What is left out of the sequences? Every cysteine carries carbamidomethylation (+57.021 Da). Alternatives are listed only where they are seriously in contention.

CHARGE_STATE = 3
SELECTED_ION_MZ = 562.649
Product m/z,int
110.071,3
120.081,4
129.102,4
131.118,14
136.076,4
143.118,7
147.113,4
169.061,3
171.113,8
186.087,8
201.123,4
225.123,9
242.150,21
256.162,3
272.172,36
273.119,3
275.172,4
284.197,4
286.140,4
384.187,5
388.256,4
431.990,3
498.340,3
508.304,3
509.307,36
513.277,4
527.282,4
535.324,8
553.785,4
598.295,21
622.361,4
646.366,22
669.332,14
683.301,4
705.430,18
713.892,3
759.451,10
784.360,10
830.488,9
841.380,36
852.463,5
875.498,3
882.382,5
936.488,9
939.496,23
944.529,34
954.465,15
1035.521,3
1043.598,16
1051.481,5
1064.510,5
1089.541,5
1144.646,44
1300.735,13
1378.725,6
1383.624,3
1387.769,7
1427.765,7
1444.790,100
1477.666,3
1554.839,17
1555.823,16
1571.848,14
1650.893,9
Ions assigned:
ion	m/z
y2 +AR[+10.0083]	256.162
y5 +PGV	509.307
y6 +H	646.366
y7 +L	759.451
y8 +A	830.488
y9 +N	944.529
y10 +V	1043.598
y11 +T	1144.646
y12++ +V	622.361
y13 +G	1300.735
y14 +S	1387.769
y15 +G	1444.790
b2 +LQ	242.150
y15-NH3	1427.765
y15-H2O++	713.892
y16-H2O	1554.839
y16-NH3	1555.823
b2-NH3	225.123
int. VA-CO	143.118
int. VA	171.113
int. QG	186.087
int. VT	201.123
int. QGS	273.119
immonium H	110.071
Putative peptide: LQGSGVTVNALHPGVAR[+10.0083]
Chance of being right: 0.99
PTMs: a heavy SILAC label on R17
Matched intensity: 54%
Backbone bonds with an ion: 12 of 16
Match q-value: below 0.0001
Protein: Retinol dehydrogenase 13 (RDH13, Q8NBN7)
Protein positions: 218-234
Organism: Homo sapiens
Observed mass: 1684.925 Da

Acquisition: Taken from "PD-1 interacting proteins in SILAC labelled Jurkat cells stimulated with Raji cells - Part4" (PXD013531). In terms of species, the sample is from Homo sapiens. Conditions of this sample: strain: Jurkat T cells with heavy-labelled Raji B cells; material: PD-1-OST affinity-purified complexes from cell lysate; extract: Strep-Tactin affinity purification. The digest was prepared with trypsin. Instrument | Orbitrap Fusion Lumos. Fragments with a clear isotope pattern were recalculated as singly charged ions.